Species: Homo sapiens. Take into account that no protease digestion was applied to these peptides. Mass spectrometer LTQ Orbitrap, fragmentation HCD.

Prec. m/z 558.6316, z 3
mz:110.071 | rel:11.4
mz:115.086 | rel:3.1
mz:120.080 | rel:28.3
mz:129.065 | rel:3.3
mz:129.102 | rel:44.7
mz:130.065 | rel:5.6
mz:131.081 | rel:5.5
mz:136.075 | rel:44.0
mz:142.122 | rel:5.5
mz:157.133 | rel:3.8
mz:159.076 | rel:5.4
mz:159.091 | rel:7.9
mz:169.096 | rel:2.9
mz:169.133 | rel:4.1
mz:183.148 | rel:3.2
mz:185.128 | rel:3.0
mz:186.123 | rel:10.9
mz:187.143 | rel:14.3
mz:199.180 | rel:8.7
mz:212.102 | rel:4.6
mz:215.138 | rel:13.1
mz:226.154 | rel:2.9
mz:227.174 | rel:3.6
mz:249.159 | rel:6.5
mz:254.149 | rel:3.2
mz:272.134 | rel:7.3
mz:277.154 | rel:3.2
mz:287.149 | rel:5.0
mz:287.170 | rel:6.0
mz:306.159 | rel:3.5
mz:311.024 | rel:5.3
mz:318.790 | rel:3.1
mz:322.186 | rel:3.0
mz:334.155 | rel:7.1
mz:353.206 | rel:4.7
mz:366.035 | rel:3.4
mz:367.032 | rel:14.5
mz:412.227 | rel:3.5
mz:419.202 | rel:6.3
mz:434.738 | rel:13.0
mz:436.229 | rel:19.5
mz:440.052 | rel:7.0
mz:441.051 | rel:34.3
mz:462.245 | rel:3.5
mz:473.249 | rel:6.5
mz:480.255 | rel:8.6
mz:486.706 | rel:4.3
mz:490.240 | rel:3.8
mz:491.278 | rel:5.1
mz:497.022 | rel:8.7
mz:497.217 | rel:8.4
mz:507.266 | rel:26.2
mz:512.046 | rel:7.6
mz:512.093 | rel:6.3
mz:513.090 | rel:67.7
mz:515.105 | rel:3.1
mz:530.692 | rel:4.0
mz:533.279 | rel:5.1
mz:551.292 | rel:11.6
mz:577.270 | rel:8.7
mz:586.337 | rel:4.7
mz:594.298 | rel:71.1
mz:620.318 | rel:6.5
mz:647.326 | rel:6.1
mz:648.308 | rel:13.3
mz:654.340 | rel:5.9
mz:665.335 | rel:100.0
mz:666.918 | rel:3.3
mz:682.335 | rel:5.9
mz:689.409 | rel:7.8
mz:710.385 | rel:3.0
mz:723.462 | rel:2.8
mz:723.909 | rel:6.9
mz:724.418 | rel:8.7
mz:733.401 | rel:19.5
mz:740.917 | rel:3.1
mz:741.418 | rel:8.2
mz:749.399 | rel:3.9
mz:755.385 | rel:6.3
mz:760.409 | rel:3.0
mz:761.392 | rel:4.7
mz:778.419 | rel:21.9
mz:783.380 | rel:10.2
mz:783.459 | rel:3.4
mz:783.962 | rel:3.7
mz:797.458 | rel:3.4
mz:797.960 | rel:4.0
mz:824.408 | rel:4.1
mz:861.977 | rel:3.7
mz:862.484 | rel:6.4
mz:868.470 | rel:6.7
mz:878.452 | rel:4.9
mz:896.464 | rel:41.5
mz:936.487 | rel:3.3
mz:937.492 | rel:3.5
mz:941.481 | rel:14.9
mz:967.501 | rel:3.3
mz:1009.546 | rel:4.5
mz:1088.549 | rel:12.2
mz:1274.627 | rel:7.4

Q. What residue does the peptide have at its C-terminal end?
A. Residue: asparagine (N).

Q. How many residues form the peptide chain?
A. Number of residues: 14.

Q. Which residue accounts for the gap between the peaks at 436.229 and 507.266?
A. The gap equals 71.037 and corresponds to alanine (A), which has a residue mass of 71.037.

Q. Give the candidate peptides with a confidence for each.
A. ITGKWFYIASAFRN
Probability correct: 99%

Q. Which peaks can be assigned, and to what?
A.
120.080  immonium F
131.081  internal TG-28
136.075  immonium Y
157.133  internal IA-28
159.076  internal TG
159.091  immonium W
185.128  internal IA
186.123  internal GK
187.143  a_2
215.138  b_2
249.159  internal YI-28
254.149  b_3-18
272.134  y_2-17
277.154  internal YI
287.170  internal TGK
306.159  internal WF-28
334.155  internal WF
419.202  y_3-17
436.229  y_3
462.245  internal SAFR
473.249  internal TGKW
490.240  y_4-17
497.217  internal WFY
507.266  y_4
577.270  y_5-17
586.337  b_5
594.298  y_5
647.326  y_6-18
648.308  y_6-17
665.335  y_6
733.401  b_6
760.409  y_7-18
761.392  y_7-17
778.419  y_7
868.470  a_7
878.452  b_7-18
896.464  b_7
941.481  y_8
1009.546  b_8
1088.549  y_9
1274.627  y_10

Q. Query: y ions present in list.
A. y3, y4, y5, y6, y7, y8, y9 and y10.